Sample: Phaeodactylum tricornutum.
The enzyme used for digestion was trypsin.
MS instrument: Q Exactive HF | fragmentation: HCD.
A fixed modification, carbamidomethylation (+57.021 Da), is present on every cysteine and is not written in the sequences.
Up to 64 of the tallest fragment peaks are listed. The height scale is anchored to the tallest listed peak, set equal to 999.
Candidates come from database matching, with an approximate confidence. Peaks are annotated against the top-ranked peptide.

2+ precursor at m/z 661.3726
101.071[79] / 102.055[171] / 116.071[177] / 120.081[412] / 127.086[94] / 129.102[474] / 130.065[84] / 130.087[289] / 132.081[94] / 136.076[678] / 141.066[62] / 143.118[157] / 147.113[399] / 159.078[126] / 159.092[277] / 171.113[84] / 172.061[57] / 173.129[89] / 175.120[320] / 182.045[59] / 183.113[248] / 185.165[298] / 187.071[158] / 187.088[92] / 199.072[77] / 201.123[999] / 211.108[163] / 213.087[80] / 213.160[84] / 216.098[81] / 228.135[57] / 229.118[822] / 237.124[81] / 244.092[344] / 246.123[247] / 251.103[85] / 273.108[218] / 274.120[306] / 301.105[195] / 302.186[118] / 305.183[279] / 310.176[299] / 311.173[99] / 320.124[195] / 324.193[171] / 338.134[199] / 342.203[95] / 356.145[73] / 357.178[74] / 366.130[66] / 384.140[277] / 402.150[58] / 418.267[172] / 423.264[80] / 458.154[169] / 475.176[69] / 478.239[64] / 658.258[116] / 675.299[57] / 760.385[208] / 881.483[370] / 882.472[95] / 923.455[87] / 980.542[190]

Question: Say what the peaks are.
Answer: 147.113 -> y1 +K, 305.183 -> y3 +SA, 418.267 -> y4 +I, 980.542 -> y10, 229.118 -> b2 +EV, 342.203 -> b3 +I, 129.102 -> y1-18, 130.087 -> y1-17, 310.176 -> y6-17(2+), 211.108 -> b2-18, 324.193 -> b3-18, 423.264 -> b4-18, 102.055 -> a1, 201.123 -> a2, 120.081 -> imm. F

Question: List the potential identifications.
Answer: EVIVGSTAFISAK, 0.99

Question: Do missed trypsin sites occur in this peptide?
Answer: Count: 0.

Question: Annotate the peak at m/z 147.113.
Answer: Peak m/z 147.113 -> y1: the last residue (K), charge 1+.

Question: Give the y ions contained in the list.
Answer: y1, y3, y4 and y10.